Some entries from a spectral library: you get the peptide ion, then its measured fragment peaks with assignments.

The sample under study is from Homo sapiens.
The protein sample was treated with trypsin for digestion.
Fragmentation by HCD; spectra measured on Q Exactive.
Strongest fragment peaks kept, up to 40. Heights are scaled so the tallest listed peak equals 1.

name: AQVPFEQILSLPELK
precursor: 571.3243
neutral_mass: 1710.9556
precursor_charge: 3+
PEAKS
120.081; 1.000 "imm. F" / 228.134; 0.643 /
136.075; 0.583 / 244.092; 0.542 /
188.102; 0.427 / 214.118; 0.382 /
486.292; 0.379 "y4" / 175.118; 0.378 /
200.102; 0.363 "b2" / 129.102; 0.328 "y1-H2O" /
147.113; 0.307 "y1" / 260.197; 0.279 "y2" /
216.098; 0.156 / 226.080; 0.152 /
173.128; 0.144 / 201.123; 0.142 /
143.081; 0.133 / 457.202; 0.130 /
343.159; 0.120 / 159.092; 0.112 /
299.171; 0.101 "b3" / 197.129; 0.098 /
186.123; 0.097 / 171.076; 0.096 /
169.133; 0.094 / 374.169; 0.091 "int PFE" /
198.086; 0.088 / 155.081; 0.087 /
243.133; 0.087 / 440.176; 0.087 /
799.489; 0.084 "y7" / 245.130; 0.083 /
395.204; 0.083 / 227.101; 0.082 /
357.177; 0.082 / 229.117; 0.081 /
170.093; 0.076 / 989.070; 0.076 /
247.470; 0.075 / 686.400; 0.074
How sure: 99%

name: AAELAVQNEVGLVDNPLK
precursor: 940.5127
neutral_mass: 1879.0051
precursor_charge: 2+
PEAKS
272.124; 1.000 "b3" / 143.081; 0.669 "b2" /
456.245; 0.637 "b5" / 385.207; 0.610 "b4" /
357.249; 0.590 "y3" / 572.216; 0.589 /
471.291; 0.564 "y4" / 855.500; 0.562 "y8" /
501.180; 0.506 / 175.119; 0.442 /
215.137; 0.435 / 388.097; 0.415 /
1197.635; 0.412 "y11" / 136.075; 0.393 /
586.319; 0.391 "y5" / 1308.684; 0.350 "y12-NH3" /
643.254; 0.337 / 1495.807; 0.326 "y14" /
343.162; 0.315 "int NEV" / 314.170; 0.307 "int AEL" /
954.564; 0.293 "y9" / 1425.774; 0.290 "y13 isotope" /
685.391; 0.285 "y6" / 211.145; 0.284 "int PL" /
147.112; 0.277 "y1" / 1424.763; 0.276 "y13" /
1325.713; 0.272 "y12" / 159.092; 0.250 /
216.097; 0.249 / 228.135; 0.248 "int VQ" /
256.164; 0.246 / 231.061; 0.241 /
185.128; 0.231 "int LA" / 183.148; 0.217 "int PL-CO" /
197.128; 0.147 / 1326.700; 0.144 /
226.119; 0.140 / 169.097; 0.140 /
187.143; 0.138 / 428.250; 0.137 "a5"
How sure: 99%